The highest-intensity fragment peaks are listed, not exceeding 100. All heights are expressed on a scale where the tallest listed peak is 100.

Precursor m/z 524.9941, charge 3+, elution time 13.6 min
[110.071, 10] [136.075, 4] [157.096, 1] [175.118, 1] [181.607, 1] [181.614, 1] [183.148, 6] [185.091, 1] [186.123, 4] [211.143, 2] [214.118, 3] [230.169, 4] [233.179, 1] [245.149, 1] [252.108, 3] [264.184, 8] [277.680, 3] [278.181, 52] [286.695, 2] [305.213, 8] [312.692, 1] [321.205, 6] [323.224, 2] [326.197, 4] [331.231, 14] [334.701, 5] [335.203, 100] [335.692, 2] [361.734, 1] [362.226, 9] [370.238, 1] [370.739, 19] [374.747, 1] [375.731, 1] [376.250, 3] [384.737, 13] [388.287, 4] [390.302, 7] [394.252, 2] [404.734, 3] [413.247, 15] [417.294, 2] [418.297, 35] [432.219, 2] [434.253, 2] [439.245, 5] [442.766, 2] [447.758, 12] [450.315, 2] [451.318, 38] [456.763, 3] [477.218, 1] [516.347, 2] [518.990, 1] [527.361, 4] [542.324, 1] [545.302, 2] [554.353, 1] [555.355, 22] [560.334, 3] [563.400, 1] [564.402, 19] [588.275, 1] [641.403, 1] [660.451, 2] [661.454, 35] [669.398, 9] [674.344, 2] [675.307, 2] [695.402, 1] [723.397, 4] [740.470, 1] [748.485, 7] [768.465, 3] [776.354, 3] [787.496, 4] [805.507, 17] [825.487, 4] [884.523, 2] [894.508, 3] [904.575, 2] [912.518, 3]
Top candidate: (tmtpro)-IHNVGSPLK(tmtpro) 0.99
Mods: a TMTpro tag on the N-terminus and a TMTpro tag on K9
Theoretical neutral mass: 1571.9645 Da
Mass error: -2.5 ppm
Share of listed intensity explained: 80%
Backbone bonds with an ion: 8 of 8
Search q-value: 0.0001
From protein: DNA mismatch repair protein Msh6 (MSH6, P52701)
Position in protein: 825-833
Protein's organism: Homo sapiens
Neutral mass: 1571.960 Da
Marked peaks:
451.32	y1
564.40	y2
661.45	y3
331.23	y3 2+
748.49	y4
374.75	y4 2+
805.51	y5
904.58	y6
418.30	b1
555.36	b2
278.18	b2 2+
669.40	b3
335.20	b3 2+
768.47	b4
384.74	b4 2+
825.49	b5
413.25	b5 2+
912.52	b6
456.76	b6 2+
787.50	y5-H2O
394.25	y5-H2O 2+
326.20	b3-H2O 2+
375.73	b4-H2O 2+
404.73	b5-NH3 2+
894.51	b6-H2O
447.76	b6-H2O 2+
390.30	a1
527.36	a2
641.40	a3
740.47	a4
884.52	a6
518.99	prec-H2O 3+
157.10	internal VG
183.15	internal PL-CO
185.09	internal SP
186.12	internal NV-CO
211.14	internal PL
214.12	internal NV
252.11	internal HN
110.07	immonium H
305.21	intact tag

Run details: Sample species: Homo sapiens. Proteolysis: trypsin. Mass spectrometer Orbitrap Eclipse, fragmentation HCD.